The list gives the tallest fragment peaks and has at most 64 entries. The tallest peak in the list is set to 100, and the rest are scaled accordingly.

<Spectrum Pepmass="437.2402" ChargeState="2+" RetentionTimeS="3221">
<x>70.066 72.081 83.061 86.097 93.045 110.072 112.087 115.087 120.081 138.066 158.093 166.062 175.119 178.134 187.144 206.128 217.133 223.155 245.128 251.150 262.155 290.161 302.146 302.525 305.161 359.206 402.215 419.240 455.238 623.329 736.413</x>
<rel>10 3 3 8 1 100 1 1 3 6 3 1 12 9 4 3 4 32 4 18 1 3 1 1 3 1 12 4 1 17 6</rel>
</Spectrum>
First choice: HLGFPFR
Reliability: 99%
Mass error: +0.2 ppm
Explained intensity: 87%
Bond coverage: 4 of 6
From protein: 50S ribosomal protein L5 (rplE, A0ACD4B3S2)
Protein positions: 184-190
Ion assignments: 70.066 = Imm-P, 86.097 = Imm-L/I, 110.072 = Imm-H, 112.087 = Imm-R-NH3, 120.081 = Imm-F, 158.093 = y1-NH3, 175.119 = y1, 217.133 = internal-FP-CO, 223.155 = a2, 245.128 = internal-FP, 251.150 = b2, 290.161 = b3-H2O, 305.161 = y2-NH3, 402.215 = y3-NH3, 419.240 = y3, 455.238 = b4, 623.329 = y5, 736.413 = y6

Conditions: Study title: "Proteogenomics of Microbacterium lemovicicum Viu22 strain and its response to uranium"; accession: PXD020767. Sample: Microbacterium sp. LEw-1055. Proteins separated by SDS-PAGE, bands sliced and digested with trypsin; peptides analysed by nanoLC-MS/MS on a Q Exactive HF with a 180-min gradient. Sample details: strain: Viu22. Proteolysis: trypsin. Measurements were performed with Q Exactive HF as the instrument.